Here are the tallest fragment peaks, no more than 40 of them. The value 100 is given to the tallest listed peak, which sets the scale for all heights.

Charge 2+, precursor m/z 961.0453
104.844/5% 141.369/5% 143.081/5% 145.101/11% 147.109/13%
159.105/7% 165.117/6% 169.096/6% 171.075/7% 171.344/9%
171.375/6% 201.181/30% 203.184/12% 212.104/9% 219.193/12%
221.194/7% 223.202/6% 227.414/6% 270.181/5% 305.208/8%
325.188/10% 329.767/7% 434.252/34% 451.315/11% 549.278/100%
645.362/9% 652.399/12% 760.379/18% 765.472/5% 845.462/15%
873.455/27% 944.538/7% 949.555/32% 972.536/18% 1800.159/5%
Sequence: (itraq8)-EDPNLVPSISNK(itraq8)
Confidence: 99%
Chemical formula: C70[13C]14H141N21[15N]2O27; Calculated monoisotopic mass: 1920.0778 Da; Bonds covered: 7 of 11; Order not shown by the fragments: P3-N4, P7-S8, I9-N11
Peak labels: 434.252 is b1, 451.315 is y1, 549.278 is b2, 760.379 is b4, 765.472 is y4, 845.462 is a5, 873.455 is b5, 949.555 is y6

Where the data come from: Origin (species): Capra hircus. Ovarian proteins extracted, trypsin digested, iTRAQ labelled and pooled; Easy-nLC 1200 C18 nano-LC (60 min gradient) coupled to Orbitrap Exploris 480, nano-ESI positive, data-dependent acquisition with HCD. The sample: strain: Anhui white goat; material: ovary; itraq mix: prepubertal and pubertal ovaries. Proteolysis: trypsin.